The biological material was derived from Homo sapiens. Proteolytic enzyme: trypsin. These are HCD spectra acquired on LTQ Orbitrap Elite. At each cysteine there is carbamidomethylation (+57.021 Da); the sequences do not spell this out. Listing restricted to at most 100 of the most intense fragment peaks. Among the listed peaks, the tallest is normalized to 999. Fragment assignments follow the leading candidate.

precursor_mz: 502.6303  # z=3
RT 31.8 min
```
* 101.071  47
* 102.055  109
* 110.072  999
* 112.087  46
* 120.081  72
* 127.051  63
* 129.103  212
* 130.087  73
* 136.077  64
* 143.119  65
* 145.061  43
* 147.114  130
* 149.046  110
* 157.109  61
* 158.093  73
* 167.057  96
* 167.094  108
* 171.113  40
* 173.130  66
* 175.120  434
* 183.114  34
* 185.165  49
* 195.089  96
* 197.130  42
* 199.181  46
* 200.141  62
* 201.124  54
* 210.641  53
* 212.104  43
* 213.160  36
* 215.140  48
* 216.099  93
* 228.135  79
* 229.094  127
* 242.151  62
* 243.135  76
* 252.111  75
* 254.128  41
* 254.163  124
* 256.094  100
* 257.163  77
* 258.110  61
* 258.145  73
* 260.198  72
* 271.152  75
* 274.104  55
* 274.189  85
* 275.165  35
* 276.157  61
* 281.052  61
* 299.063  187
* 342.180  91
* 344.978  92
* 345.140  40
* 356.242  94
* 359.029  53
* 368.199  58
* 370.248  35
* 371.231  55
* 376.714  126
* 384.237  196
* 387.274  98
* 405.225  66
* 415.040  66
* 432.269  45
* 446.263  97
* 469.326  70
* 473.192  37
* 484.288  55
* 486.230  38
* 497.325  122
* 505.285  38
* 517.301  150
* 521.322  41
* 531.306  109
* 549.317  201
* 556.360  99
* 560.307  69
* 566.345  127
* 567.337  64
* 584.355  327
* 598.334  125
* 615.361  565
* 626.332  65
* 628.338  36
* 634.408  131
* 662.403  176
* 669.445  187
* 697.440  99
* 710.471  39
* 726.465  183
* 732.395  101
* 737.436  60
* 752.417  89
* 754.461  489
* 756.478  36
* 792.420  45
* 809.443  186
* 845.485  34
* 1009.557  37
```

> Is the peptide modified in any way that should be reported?
No, nothing to report.

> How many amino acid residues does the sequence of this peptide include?
Peptide length = 13 residues.

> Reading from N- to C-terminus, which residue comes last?
R, arginine.

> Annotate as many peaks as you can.
175.120  y1 +R
274.189  y2 +V
387.274  y3 +I
615.361  y5 +NN
752.417  y6 +H
376.714  y6++
809.443  y7 +G
405.225  y7++
1009.557  y9 +SL
505.285  y9++
271.152  b2 +RN
384.237  b3 +L
497.325  b4 +L
584.355  b5 +S
697.440  b6 +L
754.461  b7 +G
446.263  b8++ +H
560.307  b10++ +NN
157.109  y1-H2O
158.093  y1-NH3
257.163  y2-NH3
370.248  y3-NH3
484.288  y4-NH3
598.334  y5-NH3
368.199  y6-NH3++
792.420  y7-NH3
254.128  b2-NH3
566.345  b5-H2O
737.436  b7-NH3
356.242  a3
469.326  a4
556.360  a5
669.445  a6
726.465  a7
143.119  internal LG-CO
167.094  internal GH-CO
171.113  internal LG
173.130  internal LS-CO
183.114  internal LS-H2O
185.165  internal IV-CO
195.089  internal GH
200.141  internal NL-CO
201.124  internal LS
213.160  internal IV
228.135  internal NL
229.094  internal NN
252.111  internal HN
258.145  internal SLG
342.180  internal NNI
371.231  internal LSLG
110.072  Imm-H
112.087  Imm-R-NH3

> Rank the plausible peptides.
RNLLSLGHNNIVR
Conf.: 99%

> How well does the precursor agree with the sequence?
The m/z should be 502.6268 in theory, so the error is +6.9 ppm.